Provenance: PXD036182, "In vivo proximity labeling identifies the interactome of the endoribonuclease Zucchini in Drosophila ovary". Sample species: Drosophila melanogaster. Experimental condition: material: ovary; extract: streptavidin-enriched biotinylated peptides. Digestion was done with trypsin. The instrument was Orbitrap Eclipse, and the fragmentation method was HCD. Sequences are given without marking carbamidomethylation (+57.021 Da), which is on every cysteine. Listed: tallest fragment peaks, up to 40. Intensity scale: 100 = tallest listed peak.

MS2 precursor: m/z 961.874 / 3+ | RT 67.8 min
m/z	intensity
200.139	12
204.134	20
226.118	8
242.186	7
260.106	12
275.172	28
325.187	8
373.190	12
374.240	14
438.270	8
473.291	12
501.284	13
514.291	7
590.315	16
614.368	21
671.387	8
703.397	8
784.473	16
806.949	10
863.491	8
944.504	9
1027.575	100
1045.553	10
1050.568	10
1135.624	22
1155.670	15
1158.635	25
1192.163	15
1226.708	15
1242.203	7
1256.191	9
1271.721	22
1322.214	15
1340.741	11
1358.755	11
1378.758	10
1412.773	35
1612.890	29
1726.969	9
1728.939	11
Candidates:
- KLCVLGLCTLISLGEAKPQVLSEVAGK (0.99)
Elemental formula: C127H223N33O38S2
Theoretical neutral mass: 2882.5973 Da
Share of listed intensity explained: 92%
Bond coverage: 19 of 26
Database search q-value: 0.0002
Species: Drosophila melanogaster
Precursor neutral mass: 2882.600 Da
Fragment ions: 200.139 is int AK, 204.134 is y2, 226.118 is int PQ, 242.186 is b2, 260.106 is int CV, 275.172 is y3, 325.187 is int PQV, 373.190 is int LCV, 374.240 is y4, 438.270 is int PQVL, 473.291 is a4, 501.284 is b4, 514.291 is y10 2+, 590.315 is y6, 614.368 is b5, 671.387 is b6, 703.397 is y7, 784.473 is b7, 806.949 is y16 2+, 863.491 is y17 2+, 944.504 is b8, 1027.575 is y10, 1045.553 is b9, 1050.568 is y20 2+, 1135.624 is y22 2+, 1155.670 is y11, 1158.635 is b10, 1192.163 is y23 2+, 1226.708 is y12, 1271.721 is b11, 1340.741 is b25 2+, 1358.755 is b12, 1412.773 is y14, 1612.890 is y16, 1728.939 is b16